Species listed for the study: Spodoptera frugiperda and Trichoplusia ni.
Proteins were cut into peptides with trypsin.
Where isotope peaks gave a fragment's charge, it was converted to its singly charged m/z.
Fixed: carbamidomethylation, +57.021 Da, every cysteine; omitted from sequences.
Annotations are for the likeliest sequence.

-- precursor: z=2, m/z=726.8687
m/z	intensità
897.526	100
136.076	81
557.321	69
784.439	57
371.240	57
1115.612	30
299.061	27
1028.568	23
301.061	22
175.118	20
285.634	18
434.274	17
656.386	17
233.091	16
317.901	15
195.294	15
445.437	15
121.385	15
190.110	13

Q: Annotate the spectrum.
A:
136.08: immonium Y
175.12: y1
371.24: y3
557.32: y4
656.39: y5
784.44: y6
897.53: y7
1028.57: y8
1115.61: y9

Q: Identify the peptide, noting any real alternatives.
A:
  SSYSMLQVWPVR (99%)

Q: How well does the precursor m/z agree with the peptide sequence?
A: The calculated value is m/z 726.8688, and the resulting error is -0.2 ppm.